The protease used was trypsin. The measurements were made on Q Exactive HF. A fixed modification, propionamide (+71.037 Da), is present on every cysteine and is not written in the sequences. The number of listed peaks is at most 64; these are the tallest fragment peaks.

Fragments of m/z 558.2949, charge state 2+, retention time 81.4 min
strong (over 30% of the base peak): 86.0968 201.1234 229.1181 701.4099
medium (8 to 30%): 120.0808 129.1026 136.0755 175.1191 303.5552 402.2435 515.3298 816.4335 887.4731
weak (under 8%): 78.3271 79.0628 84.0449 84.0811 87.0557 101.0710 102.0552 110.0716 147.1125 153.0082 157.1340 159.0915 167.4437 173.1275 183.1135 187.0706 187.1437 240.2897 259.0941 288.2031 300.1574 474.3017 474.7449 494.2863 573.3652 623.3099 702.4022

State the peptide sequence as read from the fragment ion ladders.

The precursor sits at m/z 558.2949 with charge 2+, so the neutral mass is 1114.575 Da.

y series, read from the C-terminus, beginning at water plus a proton (19.018):
y1 175.1191: +156.1013 = R
y2 288.2031: +113.0840 = L/I
y3 402.2435: +114.0404 = N
y4 515.3298: +113.0863 = L/I
y5 701.4099: +186.0801 = W
y6 816.4335: +115.0236 = D
y7 887.4731: +71.0396 = A
From the last y ion to the whole peptide (MH+): 228.11 = possibly D + L/I, or E + V, or M + P (order not shown)

Start at 1.007 (a proton) and follow the b series from the N-terminus:
b2 229.1181: +228.1108 = possibly D + L/I, or E + V, or M + P (order not shown)
b3 300.1574: +71.0393 = A

From these steps alone: [gap 228.1108]ADWLNLR. I and L are not distinguished.

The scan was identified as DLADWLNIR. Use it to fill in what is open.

- DL: calculated 228.111, observed 228.1108
Total: 1114.577 Da calculated, 1114.575 Da from the precursor.

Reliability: 99%
Ion assignments:
| m/z | ion |
|---|---|
| 175.12 | y1 |
| 288.20 | y2 |
| 402.24 | y3 |
| 515.33 | y4 |
| 701.41 | y5 |
| 816.43 | y6 |
| 887.47 | y7 |
| 229.12 | b2 |
| 300.16 | b3 |
| 201.12 | a2 |
| 187.07 | AD internal |
| 86.10 | immonium L/I |
| 87.06 | immonium N |
| 159.09 | immonium W |